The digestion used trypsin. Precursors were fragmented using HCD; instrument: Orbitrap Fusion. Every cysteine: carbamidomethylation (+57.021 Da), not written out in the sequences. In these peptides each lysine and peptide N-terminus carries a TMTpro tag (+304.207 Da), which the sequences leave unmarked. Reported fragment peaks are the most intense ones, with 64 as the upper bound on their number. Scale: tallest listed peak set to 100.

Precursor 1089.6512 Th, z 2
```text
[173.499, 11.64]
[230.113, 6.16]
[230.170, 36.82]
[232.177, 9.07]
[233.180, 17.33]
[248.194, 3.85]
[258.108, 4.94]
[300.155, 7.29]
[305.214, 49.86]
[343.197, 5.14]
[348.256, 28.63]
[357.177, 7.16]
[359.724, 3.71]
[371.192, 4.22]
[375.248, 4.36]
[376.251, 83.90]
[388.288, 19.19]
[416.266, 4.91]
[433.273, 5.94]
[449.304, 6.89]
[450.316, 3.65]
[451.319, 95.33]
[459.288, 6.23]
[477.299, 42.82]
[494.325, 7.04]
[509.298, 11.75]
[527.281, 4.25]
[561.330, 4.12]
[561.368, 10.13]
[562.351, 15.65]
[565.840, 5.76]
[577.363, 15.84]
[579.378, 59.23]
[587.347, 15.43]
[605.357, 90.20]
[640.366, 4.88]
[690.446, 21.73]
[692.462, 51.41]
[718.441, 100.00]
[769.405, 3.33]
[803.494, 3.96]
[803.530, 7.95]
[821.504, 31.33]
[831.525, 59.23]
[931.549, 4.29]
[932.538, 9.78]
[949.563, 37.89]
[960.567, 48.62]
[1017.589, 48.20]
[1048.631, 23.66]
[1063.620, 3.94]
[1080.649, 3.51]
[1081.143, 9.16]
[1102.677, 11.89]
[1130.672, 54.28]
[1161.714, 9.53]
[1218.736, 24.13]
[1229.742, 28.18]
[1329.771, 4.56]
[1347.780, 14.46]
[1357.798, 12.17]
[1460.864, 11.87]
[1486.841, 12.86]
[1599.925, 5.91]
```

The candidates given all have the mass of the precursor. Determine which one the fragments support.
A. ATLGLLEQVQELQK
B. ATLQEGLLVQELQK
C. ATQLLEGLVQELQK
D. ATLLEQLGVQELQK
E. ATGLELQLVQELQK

(C)

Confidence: confident
Interpreted peaks:
230.113: int(TQ)
258.108: int(QE)
300.155: int(LEG)
305.214: cleaved tag
343.197: int(TQL)
348.256: a1+
357.177: int(VQE)
371.192: int(QEL)
376.251: b1+
449.304: a2+
451.319: y1+
459.288: b2-H2O+
477.299: b2+
561.368: y2-H2O+
562.351: y2-NH3+
577.363: a3+
579.378: y2+
587.347: b3-H2O+
605.357: b3+
690.446: a4+
692.462: y3+
718.441: b4+
803.494: y4-H2O+
803.530: a5+
821.504: y4+
831.525: b5+
931.549: y5-H2O+
932.538: y5-NH3+
949.563: y5+
960.567: b6+
1017.589: b7+
1048.631: y6+
1080.649: p-H2O++
1081.143: p-NH3++
1102.677: a8+
1130.672: b8+
1161.714: y7+
1218.736: y8+
1229.742: b9+
1329.771: y9-H2O+
1347.780: y9+
1357.798: b10+
1460.864: y10+
1486.841: b11+
1599.925: b12+